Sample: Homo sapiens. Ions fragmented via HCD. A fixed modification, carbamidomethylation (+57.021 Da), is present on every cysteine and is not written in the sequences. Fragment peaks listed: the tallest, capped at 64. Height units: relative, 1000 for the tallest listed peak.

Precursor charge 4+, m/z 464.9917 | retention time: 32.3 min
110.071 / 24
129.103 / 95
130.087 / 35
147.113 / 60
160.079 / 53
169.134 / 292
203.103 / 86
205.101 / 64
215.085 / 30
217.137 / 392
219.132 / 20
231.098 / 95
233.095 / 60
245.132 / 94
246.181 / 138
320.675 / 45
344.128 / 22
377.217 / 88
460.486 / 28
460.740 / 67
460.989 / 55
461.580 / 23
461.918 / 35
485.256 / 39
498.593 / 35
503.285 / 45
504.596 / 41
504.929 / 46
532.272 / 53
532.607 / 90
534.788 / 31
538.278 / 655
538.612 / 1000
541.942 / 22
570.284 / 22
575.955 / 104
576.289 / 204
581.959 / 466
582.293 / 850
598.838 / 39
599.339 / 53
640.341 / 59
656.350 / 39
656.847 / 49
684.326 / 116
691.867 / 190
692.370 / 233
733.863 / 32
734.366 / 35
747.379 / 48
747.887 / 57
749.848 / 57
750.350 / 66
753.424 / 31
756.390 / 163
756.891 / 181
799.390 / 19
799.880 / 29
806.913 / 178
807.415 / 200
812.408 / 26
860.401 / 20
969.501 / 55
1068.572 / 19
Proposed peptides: {"IMTEADKVSELHQEVK": "confident, 99%"}
Chemical formula: C79H133N21O28S; Precursor error: +1.5 ppm; Protein: Protein kinase C and casein kinase substrate in neurons protein 1 (PACSIN1, Q9BY11); Residues: 87-102; Species: Homo sapiens; Precursor neutral mass: 1855.938 Da
What each peak is: 110.071 Imm-H | 129.103 y1-H2O | 130.087 y1-NH3 | 147.113 y1 | 203.103 TE-CO internal | 205.101 MT-CO internal | 215.085 MT-H2O internal | 217.137 a2 | 231.098 TE internal | 233.095 MT internal | 245.132 b2 | 246.181 y2 | 320.675 y5++ | 377.217 y6++ | 460.486 p-H2O++++ | 460.740 p-NH3++++ | 460.989 p-NH3++++ iso1 | 461.580 y12+++ | 461.918 y12+++ iso1 | 485.256 y8++ | 503.285 y4 | 504.596 y13+++ | 504.929 y13+++ iso1 | 534.788 y9++ | 538.278 y14+++ | 538.612 y14+++ iso1 | 581.959 y15+++ | 582.293 y15+++ iso1 | 598.838 y10++ | 599.339 y10++ iso1 | 640.341 y5 | 656.350 y11++ | 656.847 y11++ iso1 | 691.867 y12++ | 692.370 y12++ iso1 | 747.379 y13-H2O++ | 747.887 y13-H2O++ iso1 | 753.424 y6 | 756.390 y13++ | 756.891 y13++ iso1 | 806.913 y14++ | 807.415 y14++ iso1 | 969.501 y8 | 1068.572 y9